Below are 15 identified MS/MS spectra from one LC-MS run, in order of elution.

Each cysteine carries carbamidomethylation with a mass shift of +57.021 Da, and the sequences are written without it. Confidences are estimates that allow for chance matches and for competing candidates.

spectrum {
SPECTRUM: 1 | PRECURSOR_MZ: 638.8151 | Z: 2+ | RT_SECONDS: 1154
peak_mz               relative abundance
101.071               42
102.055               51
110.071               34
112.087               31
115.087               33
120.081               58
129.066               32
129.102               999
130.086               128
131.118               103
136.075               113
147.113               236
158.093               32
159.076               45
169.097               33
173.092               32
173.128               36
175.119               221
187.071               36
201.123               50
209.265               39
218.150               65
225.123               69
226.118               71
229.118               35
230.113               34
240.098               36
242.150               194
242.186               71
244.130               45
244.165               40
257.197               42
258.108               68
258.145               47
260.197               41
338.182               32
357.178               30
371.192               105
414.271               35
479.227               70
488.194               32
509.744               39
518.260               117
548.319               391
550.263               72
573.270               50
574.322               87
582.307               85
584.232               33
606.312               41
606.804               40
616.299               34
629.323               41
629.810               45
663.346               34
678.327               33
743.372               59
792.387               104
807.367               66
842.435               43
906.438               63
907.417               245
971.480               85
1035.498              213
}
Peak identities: y1-H2O (129.102), y1 (147.113), b2 (242.150), y1-NH3 (130.086), b3 (371.192), y10-CH4SO (971.480), y6 (550.263), y5 (479.227), b2-NH3 (225.123), y8 (807.367), y2 (218.150), y9 (906.438), y8-CH4SO (743.372), imm. E (102.055), y11-H2O^2 (573.270), y2-NH3 (201.123), prec-H2O^2 (629.810), y9-CH4SO (842.435), imm. Q (101.071), y7 (678.327), internal QEV (357.178)
Suggested sequence: IQEVEQAGGM[+15.9949]AK, 0.99
Mods: oxidation on M10 | Molecular formula: C52H89N15O20S | Calculated monoisotopic mass: 1275.6129 Da | Share of listed intensity explained: 46% | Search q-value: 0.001

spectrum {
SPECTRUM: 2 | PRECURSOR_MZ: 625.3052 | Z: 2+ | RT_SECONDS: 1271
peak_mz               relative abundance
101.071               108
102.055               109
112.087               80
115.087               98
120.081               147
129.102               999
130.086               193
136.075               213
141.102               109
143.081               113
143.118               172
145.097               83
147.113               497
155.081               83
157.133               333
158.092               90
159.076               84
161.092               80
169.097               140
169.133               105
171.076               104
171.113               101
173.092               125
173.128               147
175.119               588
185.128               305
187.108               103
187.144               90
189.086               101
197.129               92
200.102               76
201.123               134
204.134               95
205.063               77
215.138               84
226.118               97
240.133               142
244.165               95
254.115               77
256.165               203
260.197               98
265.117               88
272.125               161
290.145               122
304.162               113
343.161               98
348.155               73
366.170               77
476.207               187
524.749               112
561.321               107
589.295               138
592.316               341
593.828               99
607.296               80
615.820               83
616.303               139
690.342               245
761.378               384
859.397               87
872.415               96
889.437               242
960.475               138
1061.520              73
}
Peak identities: y1 (175.119), y7 (761.378), y6 (690.342), y8 (889.437), y4 (476.207), b3-H2O (272.125), prec-H2O^2 (616.303), b10 (960.475), y5 (589.295), y2 (290.145), imm. E (102.055), imm. Q (101.071), b2-H2O (171.076), b2 (189.086), b4-H2O (343.161), y8-NH3 (872.415), y1-NH3 (158.092), imm. R-NH3 (112.087), a2 (161.092), y10 (1061.520)
Suggested sequence: TSTAQATIGEDR, 0.99
Mods: none | Molecular formula: C49H84N16O22 | Calculated monoisotopic mass: 1248.5946 Da | Share of listed intensity explained: 33% | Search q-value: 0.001

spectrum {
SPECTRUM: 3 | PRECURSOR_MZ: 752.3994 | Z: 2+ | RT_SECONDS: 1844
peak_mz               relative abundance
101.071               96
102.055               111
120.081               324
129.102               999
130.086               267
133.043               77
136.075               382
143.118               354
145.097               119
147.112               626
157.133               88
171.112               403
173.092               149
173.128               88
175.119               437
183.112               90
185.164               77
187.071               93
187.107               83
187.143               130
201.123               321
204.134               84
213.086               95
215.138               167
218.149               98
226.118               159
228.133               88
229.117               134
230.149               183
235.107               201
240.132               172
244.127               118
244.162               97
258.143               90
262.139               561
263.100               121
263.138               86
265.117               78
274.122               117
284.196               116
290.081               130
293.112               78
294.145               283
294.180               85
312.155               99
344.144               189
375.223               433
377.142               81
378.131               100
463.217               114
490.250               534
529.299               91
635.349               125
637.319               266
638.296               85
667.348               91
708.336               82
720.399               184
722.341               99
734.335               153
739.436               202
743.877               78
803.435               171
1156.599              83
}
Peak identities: y1-H2O (129.102), y1 (147.112), b2 (171.112), a2 (143.118), y2 (294.145), y1-NH3 (130.086), y7-CH4SO (739.436), prec-CH4SO^2 (720.399), y2-CH4SO (230.149), y7 (803.435), y11-CH4SO^2 (635.349), b3 (284.196), imm. E (102.055), y5-CH4SO (529.299), y11^2 (667.348), y10-CH4SO (1156.599), prec-NH3^2 (743.877), imm. C(cam) (133.043)
Suggested sequence: AVLCEKPIALDM[+15.9949]K, 0.90
Mods: oxidation on M12 | Molecular formula: C65H114N16O20S2 | Calculated monoisotopic mass: 1502.7837 Da | Share of listed intensity explained: 37% | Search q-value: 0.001

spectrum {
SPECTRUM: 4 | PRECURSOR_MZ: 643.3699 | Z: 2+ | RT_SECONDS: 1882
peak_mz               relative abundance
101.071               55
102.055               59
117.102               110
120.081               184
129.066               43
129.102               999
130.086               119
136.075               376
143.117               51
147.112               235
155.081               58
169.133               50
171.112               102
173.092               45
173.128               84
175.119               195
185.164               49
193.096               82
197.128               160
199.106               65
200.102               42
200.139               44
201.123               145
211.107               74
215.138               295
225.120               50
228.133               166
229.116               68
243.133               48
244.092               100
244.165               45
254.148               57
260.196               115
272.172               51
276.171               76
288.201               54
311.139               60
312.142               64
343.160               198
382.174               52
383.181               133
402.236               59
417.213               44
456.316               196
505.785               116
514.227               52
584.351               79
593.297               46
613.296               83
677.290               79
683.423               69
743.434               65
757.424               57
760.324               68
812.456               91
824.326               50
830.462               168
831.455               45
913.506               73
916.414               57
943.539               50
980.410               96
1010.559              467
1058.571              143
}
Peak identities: y9 (1010.559), y1 (175.119), imm. F (120.081), y9^2 (505.785), y7 (812.456), y5 (584.351), b2 (276.171), y8 (913.506), y6 (683.423), imm. E (102.055), imm. Q (101.071), y2 (272.172)
Suggested sequence: FKPTEVAQLPR, 0.99
Mods: none | Molecular formula: C59H96N16O16 | Calculated monoisotopic mass: 1284.7190 Da | Share of listed intensity explained: 21% | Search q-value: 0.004

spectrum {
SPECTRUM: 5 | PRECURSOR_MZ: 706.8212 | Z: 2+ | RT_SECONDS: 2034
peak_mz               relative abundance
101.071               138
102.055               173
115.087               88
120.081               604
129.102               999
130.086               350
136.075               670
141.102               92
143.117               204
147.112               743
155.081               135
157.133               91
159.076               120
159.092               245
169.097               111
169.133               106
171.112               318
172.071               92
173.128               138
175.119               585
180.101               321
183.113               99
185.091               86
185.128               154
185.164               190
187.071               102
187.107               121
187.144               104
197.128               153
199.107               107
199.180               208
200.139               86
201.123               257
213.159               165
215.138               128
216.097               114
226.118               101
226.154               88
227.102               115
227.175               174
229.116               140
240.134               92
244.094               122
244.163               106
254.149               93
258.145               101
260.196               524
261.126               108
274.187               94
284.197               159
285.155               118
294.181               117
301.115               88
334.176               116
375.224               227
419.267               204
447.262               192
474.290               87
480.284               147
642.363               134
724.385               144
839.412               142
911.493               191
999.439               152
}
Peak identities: y1-H2O (129.102), y1 (147.112), imm. Y (136.075), y2 (260.196), y1-NH3 (130.086), b2 (171.112), y3 (375.224), a2 (143.117), imm. E (102.055), y8 (999.439), y6 (724.385), y7 (839.412), b3 (285.155), internal GNE (301.115), y4 (474.290)
Suggested sequence: LGNECDSYVDLK, 0.99
Mods: only the fixed ones | Molecular formula: C59H93N15O23S | Calculated monoisotopic mass: 1411.6289 Da | Share of listed intensity explained: 40% | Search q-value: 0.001

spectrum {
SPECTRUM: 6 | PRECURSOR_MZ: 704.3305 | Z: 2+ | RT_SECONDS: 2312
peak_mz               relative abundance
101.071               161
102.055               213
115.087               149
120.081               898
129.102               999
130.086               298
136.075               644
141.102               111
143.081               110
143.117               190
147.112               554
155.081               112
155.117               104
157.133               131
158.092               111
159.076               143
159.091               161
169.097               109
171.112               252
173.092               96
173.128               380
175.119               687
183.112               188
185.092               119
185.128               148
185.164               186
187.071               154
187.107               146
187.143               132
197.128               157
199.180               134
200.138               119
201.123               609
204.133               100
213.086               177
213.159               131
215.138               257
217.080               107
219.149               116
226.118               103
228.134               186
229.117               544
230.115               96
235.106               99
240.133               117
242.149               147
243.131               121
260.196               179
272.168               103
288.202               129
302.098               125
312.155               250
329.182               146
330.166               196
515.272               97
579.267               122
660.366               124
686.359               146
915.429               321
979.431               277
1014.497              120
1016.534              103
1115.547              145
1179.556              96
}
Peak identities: y1 (175.119), a2 (201.123), b2 (229.117), y8-CH4SO (915.429), y8 (979.431), b3-H2O (312.155), imm. E (102.055), b3 (330.166), imm. W (159.091), y10-CH4SO (1115.547), y4 (579.267), y9-CH4SO (1014.497), y1-NH3 (158.092), y4-CH4SO (515.272), y10 (1179.556)
Suggested sequence: VETVGDDIAWM[+15.9949]R, 0.90
Mods: oxidation on M11 | Molecular formula: C60H94N16O21S | Calculated monoisotopic mass: 1406.6500 Da | Share of listed intensity explained: 29% | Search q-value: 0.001

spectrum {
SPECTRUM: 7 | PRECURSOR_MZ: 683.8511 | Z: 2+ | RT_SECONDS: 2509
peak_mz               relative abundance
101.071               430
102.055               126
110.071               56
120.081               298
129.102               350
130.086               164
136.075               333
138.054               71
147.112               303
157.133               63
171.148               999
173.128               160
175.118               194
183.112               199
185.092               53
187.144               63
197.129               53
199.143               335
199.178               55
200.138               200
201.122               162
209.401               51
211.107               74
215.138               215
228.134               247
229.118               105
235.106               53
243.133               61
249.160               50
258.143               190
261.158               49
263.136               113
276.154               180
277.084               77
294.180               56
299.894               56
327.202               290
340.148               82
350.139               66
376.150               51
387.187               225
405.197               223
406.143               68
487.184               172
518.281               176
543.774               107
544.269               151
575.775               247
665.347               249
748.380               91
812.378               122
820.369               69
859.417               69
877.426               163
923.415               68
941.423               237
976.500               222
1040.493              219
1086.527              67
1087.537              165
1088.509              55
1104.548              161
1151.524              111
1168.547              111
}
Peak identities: a2 (171.148), imm. Q (101.071), y1-H2O (129.102), b2 (199.143), y1 (147.112), imm. F (120.081), b3 (327.202), y5 (665.347), internal VQ (228.134), y9-H2O^2 (575.775), y7 (941.423), y3-H2O (387.187), y3 (405.197), y8-CH4SO (976.500), y8 (1040.493), internal IE-CO (215.138), internal VQ-CO (200.138), y2-H2O (258.143), y2 (276.154), y4 (518.281), y1-NH3 (130.086), y7-CH4SO (877.426), internal VE-CO (201.122), y9-CH4SO (1104.548), imm. E (102.055), y6 (812.378), y9-NH3 (1151.524), y9 (1168.547), internal VE (229.118), y6-CH4SO (748.380), internal EM[+15.9949] (277.084), internal VE-H2O (211.107), y7-H2O (923.415), internal IE (243.133), internal VEM[+15.9949] (376.150), internal FI (261.158)
Suggested sequence: VVQVEM[+15.9949]FIEEK, 0.99
Mods: oxidation on M6 | Molecular formula: C61H99N13O20S | Calculated monoisotopic mass: 1365.6850 Da | Share of listed intensity explained: 73% | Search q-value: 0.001

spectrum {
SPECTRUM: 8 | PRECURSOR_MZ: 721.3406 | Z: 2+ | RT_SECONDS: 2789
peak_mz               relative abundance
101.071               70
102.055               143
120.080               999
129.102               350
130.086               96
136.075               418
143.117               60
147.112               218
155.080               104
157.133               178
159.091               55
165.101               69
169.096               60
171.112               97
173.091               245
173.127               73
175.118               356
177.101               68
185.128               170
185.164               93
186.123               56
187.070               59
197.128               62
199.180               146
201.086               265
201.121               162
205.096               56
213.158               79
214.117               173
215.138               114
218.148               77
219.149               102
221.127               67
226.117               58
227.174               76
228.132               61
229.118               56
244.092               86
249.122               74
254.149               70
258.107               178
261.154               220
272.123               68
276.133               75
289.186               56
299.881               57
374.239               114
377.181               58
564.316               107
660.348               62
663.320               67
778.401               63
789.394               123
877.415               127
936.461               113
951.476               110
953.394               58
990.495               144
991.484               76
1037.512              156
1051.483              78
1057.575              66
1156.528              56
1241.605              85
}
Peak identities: imm. F (120.080), y1-H2O (129.102), b2 (201.086), a2 (173.091), y1 (147.112), b3 (258.107), y2-NH3 (201.121), y9 (1037.512), a1 (102.055), y7 (789.394), y8 (936.461), y1-NH3 (130.086), y11 (1241.605), y2 (218.148), internal AGF (276.133), internal EAA (272.123), y6 (660.348), internal AGFT (377.181), y3 (289.186)
Suggested sequence: EAGFTFEELEAAK, 0.90
Mods: none | Molecular formula: C65H96N14O23 | Calculated monoisotopic mass: 1440.6773 Da | Share of listed intensity explained: 43% | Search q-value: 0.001

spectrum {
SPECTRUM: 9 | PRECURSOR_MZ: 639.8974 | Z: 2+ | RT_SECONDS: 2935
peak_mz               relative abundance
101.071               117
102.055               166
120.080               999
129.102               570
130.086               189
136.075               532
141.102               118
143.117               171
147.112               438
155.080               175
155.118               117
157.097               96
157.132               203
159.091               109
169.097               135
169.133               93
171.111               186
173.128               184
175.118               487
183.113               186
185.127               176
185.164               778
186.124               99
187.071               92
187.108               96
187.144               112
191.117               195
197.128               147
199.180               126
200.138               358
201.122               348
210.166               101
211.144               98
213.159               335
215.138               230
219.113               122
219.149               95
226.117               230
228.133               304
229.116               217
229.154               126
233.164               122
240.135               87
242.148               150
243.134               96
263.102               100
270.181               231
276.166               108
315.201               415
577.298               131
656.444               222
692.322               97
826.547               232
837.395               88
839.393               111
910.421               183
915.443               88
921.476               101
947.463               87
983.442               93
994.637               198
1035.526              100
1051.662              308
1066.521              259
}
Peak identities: y1 (175.118), a2 (200.138), y11 (1051.662), b2 (228.133), y8 (826.547), y6 (656.444), y10 (994.637)
Suggested sequence: NLGPAGLAVVLVR, 0.90
Mods: none | Molecular formula: C58H103N17O15 | Calculated monoisotopic mass: 1277.7820 Da | Share of listed intensity explained: 16% | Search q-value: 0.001

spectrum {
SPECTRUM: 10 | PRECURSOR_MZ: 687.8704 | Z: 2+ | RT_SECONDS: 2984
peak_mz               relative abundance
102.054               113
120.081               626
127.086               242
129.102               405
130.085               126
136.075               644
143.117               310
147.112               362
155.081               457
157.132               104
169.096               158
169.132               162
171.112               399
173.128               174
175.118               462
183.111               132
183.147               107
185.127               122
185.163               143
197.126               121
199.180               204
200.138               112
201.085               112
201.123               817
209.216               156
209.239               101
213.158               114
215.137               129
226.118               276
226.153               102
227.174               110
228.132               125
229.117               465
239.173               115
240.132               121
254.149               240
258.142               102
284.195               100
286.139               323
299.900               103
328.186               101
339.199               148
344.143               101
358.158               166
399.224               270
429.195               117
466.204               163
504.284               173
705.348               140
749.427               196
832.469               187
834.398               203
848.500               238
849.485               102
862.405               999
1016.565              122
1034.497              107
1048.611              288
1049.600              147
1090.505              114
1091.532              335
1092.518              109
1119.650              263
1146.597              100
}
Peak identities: y1-H2O (129.102), b2 (171.112), y1 (147.112), a2 (143.117), y8 (834.398), y7 (705.348), y1-NH3 (130.085), imm. E (102.054)
Suggested sequence: GLVASIEAADAMVK, 0.90
Mods: none | Molecular formula: C59H103N15O20S | Calculated monoisotopic mass: 1373.7225 Da | Share of listed intensity explained: 15% | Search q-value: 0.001

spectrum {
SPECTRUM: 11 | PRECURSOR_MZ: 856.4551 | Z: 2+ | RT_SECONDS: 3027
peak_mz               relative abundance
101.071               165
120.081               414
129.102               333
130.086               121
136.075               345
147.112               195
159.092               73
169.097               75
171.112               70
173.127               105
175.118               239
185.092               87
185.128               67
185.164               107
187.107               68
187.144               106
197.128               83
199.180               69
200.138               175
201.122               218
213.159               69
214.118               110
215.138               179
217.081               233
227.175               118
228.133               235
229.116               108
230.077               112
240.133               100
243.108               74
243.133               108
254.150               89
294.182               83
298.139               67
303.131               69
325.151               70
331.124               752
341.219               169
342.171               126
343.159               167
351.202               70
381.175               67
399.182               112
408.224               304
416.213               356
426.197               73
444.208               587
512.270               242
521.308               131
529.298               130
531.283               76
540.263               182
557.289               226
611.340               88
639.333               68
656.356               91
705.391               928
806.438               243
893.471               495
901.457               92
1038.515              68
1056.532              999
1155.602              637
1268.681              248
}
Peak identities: y10 (1056.532), y7 (705.391), b3 (331.124), y11 (1155.602), b4 (444.208), y9 (893.471), imm. F (120.081), a4 (416.213), imm. Y (136.075), y1-H2O (129.102), y4 (408.224), y12 (1268.681), y8 (806.438), internal NL (228.133), b2 (217.081), b5 (557.289), internal SL (201.122), y1 (147.112), b5-NH3 (540.263), internal NL-CO (200.138), internal NLL (341.219), internal DNL (343.159), y5 (521.308), a5 (529.298), y1-NH3 (130.086), internal LL (227.175), internal DN (230.077), internal LV-CO (185.164), internal SL-CO (173.127), b6 (656.356), internal PS (185.092), y2 (294.182), b4-H2O (426.197), internal LG (171.112), y3 (351.202), internal LV (213.159), internal LL-CO (199.180), a3 (303.131), b6-NH3 (639.333), y10-H2O (1038.515)
Suggested sequence: TDNLLVYSTPSLGGFK, 0.99
Mods: none | Molecular formula: C78H122N18O25 | Calculated monoisotopic mass: 1710.8829 Da | Share of listed intensity explained: 80% | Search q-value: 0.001

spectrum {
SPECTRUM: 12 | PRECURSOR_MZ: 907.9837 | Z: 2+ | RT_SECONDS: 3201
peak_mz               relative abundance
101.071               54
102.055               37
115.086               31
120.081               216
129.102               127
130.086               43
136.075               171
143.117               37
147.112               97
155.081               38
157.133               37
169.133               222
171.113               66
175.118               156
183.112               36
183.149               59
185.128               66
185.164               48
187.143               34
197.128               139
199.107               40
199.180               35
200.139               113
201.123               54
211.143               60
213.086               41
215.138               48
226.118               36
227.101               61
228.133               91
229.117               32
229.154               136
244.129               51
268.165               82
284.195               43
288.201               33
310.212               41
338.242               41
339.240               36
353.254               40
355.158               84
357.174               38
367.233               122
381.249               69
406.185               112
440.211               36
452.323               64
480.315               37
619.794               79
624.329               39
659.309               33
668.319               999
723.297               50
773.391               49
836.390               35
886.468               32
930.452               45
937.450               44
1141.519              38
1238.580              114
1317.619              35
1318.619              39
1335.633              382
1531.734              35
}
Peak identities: y12^2 (668.319), y12 (1335.633), internal PV-CO (169.133), imm. F (120.081), y1 (175.118), internal PV (197.128), internal GLPV (367.233), y11 (1238.580), y3 (406.185), internal GLP (268.165), y11^2 (619.794), b4 (381.249), b2 (171.113), a5 (452.323), internal LP (211.143), internal LP-CO (183.149), internal TI (215.138), b3 (284.195), internal LPV (310.212), a4 (353.254), y12-NH3 (1318.619), internal PG (155.081), y10 (1141.519), b5 (480.315), a2 (143.117), y12-H2O (1317.619), y14 (1531.734), y7 (836.390), internal TI-CO (187.143), y12-H2O^2 (659.309)
Suggested sequence: LGLPVPPGFTITTDACR, 0.99
Mods: only the fixed ones | Molecular formula: C81H131N21O24S | Calculated monoisotopic mass: 1813.9397 Da | Share of listed intensity explained: 64% | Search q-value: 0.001

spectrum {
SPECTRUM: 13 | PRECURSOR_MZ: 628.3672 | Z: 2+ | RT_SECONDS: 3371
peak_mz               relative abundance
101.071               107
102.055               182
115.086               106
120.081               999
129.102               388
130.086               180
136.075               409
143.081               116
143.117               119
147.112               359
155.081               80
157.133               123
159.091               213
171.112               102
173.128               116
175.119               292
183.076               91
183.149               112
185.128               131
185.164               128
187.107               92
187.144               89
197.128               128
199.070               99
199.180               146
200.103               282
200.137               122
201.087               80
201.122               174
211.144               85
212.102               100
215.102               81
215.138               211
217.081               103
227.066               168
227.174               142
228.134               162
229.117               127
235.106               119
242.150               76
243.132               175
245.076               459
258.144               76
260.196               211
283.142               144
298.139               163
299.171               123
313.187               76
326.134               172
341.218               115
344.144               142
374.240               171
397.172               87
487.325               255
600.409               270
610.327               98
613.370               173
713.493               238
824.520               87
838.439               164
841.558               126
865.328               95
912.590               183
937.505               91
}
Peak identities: b2 (245.076), y1-H2O (129.102), y1 (147.112), y5 (600.409), y4 (487.325), y6 (713.493), y2 (260.196), y8 (912.590), a1 (102.055), y1-NH3 (130.086), b3-H2O (326.134), y3 (374.240), b2-H2O (227.066), b3 (344.144), y7 (841.558), internal VAQ (299.171), internal ILN (341.218), imm. Q (101.071), a2 (217.081), b4-H2O (397.172), y7-NH3 (824.520), internal AQI (313.187)
Suggested sequence: EDVAQIILNIK, 0.99
Mods: none | Molecular formula: C56H98N14O18 | Calculated monoisotopic mass: 1254.7184 Da | Share of listed intensity explained: 39% | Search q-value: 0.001

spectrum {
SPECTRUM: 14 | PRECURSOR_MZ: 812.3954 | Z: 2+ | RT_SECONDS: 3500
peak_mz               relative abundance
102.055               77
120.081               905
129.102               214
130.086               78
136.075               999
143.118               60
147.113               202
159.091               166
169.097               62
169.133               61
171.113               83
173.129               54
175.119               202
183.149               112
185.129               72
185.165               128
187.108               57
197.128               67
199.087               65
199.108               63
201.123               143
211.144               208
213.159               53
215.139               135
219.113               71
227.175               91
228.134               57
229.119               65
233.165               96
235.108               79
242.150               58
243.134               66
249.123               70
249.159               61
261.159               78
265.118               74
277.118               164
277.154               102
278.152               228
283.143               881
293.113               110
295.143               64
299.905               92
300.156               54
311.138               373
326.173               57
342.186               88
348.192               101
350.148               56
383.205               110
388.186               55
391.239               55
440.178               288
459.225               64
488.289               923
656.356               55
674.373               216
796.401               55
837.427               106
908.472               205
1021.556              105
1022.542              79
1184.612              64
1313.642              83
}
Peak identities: imm. Y (136.075), y4 (488.289), imm. F (120.081), a2 (283.143), b2 (311.138), b3 (440.178), y2 (278.152), y5 (674.373), y1-H2O (129.102), internal PL (211.144), y7 (908.472), y1 (147.113), imm. W (159.091), internal FE (277.118), internal PL-CO (183.149), internal EY (293.113), y6 (837.427), y8 (1021.556), internal YL (277.154), internal YLA (348.192), internal PLM (342.186), y10 (1313.642), internal AY (235.108), y1-NH3 (130.086), imm. E (102.055), internal EY-CO (265.118), internal LA (185.129), internal FE-CO (249.123), y9 (1184.612), internal YL-CO (249.159), internal YW (350.148), y3 (391.239)
Suggested sequence: YFEYLAYWPLMK, 0.99
Mods: none | Molecular formula: C83H110N14O18S | Calculated monoisotopic mass: 1622.7843 Da | Share of listed intensity explained: 75% | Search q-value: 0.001

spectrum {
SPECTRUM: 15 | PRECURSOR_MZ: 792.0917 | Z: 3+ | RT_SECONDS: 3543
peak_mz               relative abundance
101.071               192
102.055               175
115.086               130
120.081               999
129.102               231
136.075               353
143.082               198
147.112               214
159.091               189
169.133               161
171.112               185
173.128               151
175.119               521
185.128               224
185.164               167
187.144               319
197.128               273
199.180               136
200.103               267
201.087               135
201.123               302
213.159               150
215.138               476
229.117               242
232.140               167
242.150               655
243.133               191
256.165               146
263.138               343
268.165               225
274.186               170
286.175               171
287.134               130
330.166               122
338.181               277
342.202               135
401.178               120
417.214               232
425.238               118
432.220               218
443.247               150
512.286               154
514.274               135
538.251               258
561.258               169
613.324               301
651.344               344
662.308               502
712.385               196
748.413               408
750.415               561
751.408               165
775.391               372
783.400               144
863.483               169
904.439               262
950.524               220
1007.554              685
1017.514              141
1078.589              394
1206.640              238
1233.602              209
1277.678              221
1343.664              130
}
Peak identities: y9 (1007.554), b3 (242.150), y6 (750.415), y1 (175.119), y10 (1078.589), imm. Y (136.075), y5 (651.344), b6 (613.324), y2 (338.181), y4 (538.251), y11 (1206.640), y12 (1277.678), y8 (950.524), b2 (143.082), b7 (712.385), imm. Q (101.071), imm. E (102.055), y7 (863.483), internal VIE (342.202), internal SAQ (287.134), a2 (115.086)
Suggested sequence: AAVIEEVSAQVAQAGSIVLAEYR, 0.99
Mods: none | Molecular formula: C104H172N28O35 | Calculated monoisotopic mass: 2373.2540 Da | Share of listed intensity explained: 39% | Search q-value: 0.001

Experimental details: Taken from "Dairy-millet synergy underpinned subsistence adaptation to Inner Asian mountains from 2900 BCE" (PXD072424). Sample details: organism: Homo sapiens; material: dental calculus; extract: EDTA demineralization, FASP tryptic digest. Enzymatic digestion was performed using trypsin. Instrument = Q Exactive HF.